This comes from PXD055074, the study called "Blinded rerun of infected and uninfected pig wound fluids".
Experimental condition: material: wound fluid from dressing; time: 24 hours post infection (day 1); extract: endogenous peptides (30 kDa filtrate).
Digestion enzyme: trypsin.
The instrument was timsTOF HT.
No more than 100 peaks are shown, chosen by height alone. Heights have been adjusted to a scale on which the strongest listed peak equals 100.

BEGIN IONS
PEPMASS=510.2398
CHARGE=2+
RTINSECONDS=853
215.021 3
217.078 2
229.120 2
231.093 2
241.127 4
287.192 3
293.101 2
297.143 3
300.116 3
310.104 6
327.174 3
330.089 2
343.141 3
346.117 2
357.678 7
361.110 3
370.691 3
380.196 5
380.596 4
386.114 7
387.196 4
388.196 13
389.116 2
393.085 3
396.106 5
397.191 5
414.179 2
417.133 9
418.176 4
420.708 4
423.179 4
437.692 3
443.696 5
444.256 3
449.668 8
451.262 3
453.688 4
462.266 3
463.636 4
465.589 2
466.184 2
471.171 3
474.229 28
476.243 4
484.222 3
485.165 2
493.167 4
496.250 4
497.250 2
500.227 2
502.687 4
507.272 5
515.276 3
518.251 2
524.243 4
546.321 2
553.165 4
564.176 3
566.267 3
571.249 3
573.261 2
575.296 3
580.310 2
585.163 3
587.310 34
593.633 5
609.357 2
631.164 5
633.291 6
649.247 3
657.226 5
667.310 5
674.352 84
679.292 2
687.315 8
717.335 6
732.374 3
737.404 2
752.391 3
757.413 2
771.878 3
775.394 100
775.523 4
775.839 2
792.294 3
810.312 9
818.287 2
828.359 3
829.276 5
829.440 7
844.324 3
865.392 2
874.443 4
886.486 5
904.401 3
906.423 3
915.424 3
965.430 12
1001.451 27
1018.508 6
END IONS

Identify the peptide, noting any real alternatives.
DETSLSRDP, very high, 99%

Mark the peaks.
217.078 → a2
231.093 → y2
346.117 → b3
387.196 → y3
388.196 → y7++
443.696 → b8-H2O++
444.256 → internal SLSR
474.229 → y4
587.310 → y5
674.352 → y6
775.394 → y7
904.401 → b8

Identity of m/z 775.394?
For m/z 775.394, the assignment is y7: the last 7 residues (TSLSRDP), charge 1+.

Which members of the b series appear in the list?
b3 and b8.